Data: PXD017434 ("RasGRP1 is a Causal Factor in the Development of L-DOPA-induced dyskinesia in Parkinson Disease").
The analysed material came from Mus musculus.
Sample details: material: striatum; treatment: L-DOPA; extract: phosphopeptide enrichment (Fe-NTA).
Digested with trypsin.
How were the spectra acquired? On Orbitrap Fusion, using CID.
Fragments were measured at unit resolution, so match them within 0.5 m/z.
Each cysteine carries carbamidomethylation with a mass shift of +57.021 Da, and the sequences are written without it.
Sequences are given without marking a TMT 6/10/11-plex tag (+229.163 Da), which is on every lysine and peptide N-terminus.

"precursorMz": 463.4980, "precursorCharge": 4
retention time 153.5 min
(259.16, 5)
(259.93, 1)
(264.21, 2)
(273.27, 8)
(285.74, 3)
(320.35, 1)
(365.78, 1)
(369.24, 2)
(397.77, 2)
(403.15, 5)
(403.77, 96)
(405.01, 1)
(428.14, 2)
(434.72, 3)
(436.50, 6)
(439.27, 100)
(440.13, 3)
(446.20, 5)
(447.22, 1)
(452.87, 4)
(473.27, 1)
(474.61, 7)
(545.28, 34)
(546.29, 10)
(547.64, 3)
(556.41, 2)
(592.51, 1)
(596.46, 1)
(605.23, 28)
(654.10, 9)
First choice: ESVPDFPLS(ph)PPK, 0.99
Share of listed intensity explained: 59%
Bonds covered: 6 of 11
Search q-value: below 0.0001
Protein: Stathmin (Stmn1, P54227)
Annotation:
(259.16, 5) = ?
(259.93, 1) = ?
(264.21, 2) = ?
(273.27, 8) = b_3^2
(285.74, 3) = y_3^2
(320.35, 1) = ?
(365.78, 1) = ?
(369.24, 2) = ?
(397.77, 2) = ?
(403.15, 5) = ?
(403.77, 96) = ?
(405.01, 1) = ?
(428.14, 2) = ?
(434.72, 3) = ?
(436.50, 6) = ?
(439.27, 100) = precursor-H3PO4^4
(440.13, 3) = ?
(446.20, 5) = b_2
(447.22, 1) = b_2 isotope
(452.87, 4) = b_6^2
(473.27, 1) = ?
(474.61, 7) = ?
(545.28, 34) = b_3
(546.29, 10) = b_3 isotope
(547.64, 3) = y_7^2
(556.41, 2) = ?
(592.51, 1) = ?
(596.46, 1) = ?
(605.23, 28) = y_8^2
(654.10, 9) = y_9^2